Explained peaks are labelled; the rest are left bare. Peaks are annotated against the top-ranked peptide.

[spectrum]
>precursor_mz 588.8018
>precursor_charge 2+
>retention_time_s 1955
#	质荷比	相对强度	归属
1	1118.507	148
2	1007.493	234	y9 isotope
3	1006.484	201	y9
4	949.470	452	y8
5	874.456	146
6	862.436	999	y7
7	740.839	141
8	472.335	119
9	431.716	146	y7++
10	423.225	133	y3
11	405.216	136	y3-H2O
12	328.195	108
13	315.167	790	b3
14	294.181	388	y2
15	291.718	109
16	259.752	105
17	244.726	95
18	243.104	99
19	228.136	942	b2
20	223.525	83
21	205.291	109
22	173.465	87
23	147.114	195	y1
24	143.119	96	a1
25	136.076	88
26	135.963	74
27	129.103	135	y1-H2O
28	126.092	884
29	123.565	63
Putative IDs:
#1 [+42.0106]-KGSPENVEFK (98%)
Modifications: acetylation on the N-terminus | Elemental formula: C52H81N13O18 | Theoretical neutral mass: 1175.5823 Da | Precursor error: +5.8 ppm | Bond coverage: 6 of 9 | Organism: Homo sapiens | Order not fixed by the main ion series: P4-V7

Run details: Sample from Homo sapiens. Protein cleavage by trypsin. Fragmentation method: HCD.